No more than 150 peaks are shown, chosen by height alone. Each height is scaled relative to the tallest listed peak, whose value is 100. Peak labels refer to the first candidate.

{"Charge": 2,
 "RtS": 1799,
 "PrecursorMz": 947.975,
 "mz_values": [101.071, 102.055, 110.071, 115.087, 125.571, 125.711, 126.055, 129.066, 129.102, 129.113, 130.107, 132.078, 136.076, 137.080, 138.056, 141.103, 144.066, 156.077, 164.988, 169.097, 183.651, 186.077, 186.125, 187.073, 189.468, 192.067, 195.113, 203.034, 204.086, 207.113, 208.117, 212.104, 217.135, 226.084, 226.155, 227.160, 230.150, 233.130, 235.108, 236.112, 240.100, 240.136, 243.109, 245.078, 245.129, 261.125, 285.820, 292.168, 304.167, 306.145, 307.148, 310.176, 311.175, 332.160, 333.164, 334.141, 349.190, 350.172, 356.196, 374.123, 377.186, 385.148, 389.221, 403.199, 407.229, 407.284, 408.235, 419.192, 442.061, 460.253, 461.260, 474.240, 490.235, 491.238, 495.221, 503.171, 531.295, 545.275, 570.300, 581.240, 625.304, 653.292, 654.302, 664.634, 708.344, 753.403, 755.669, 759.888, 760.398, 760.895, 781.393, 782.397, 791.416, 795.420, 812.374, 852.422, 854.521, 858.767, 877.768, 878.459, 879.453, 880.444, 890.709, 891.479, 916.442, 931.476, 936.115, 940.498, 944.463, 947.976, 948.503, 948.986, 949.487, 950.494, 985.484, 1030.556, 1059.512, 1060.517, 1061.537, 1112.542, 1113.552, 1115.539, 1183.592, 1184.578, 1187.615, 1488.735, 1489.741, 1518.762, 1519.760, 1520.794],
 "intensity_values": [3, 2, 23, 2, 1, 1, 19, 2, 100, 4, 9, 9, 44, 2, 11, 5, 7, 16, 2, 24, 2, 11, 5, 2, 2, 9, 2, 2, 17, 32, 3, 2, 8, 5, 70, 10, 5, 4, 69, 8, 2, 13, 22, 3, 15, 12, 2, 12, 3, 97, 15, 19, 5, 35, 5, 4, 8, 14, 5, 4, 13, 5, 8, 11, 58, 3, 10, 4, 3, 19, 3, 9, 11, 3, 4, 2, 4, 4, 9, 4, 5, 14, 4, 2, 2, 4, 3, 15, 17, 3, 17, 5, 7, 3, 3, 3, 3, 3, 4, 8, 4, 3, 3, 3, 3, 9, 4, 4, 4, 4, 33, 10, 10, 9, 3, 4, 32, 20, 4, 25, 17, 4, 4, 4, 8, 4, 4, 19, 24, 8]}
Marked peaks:
  310.176 y2 +KY
  407.229 y3 +P
  570.300 y4 +Y
  1059.512 y9
  1187.615 y10 +K
  1518.762 y13 +PAY
  759.888 y13^2
  795.420 y14^2 +A
  235.108 b2 +AY
  306.145 b3 +A
  377.186 b4 +A
  474.240 b5 +P
  545.275 b6 +A
  708.344 b7 +Y
  1488.735 b14
  292.168 y2-18
  389.221 y3-18
  944.463 y8-18
  916.442 b9-17
  207.113 a2
  349.190 a4
  947.976 precursor^2
  240.136 AAP internal
  311.175 AAPA internal
  332.160 PAY internal
  403.199 YAAP internal
  419.192 PAYS internal
  490.235 PAYSA internal
  653.292 PAYSAY internal
  136.076 imm(Y)
  137.080 imm(Y)+i
  208.117 a2+i
  236.112 b2+i
  307.148 b3+i
  333.164 PAY internal+i
  408.235 y3+i
  491.238 PAYSA internal+i
  1060.517 y9+i
  1489.741 b14+i
  1519.760 y13+i
Putative peptide: AYAAPAYKPAYSAYPKY
Probability: 99%
Mods: none; Monoisotopic mass: 1893.9301 Da; Intensity explained: 46%; Backbone bonds with an ion: 10 of 16; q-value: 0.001; Species: Diaphorina citri; Precursor neutral mass: 1893.935 Da; Order not shown by the fragments: A1-Y2, P9-A13, K16-Y17

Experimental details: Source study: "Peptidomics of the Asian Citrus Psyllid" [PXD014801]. In terms of species, the sample is from Diaphorina citri. Digestion enzyme: none used. Data were collected on Orbitrap Fusion Lumos.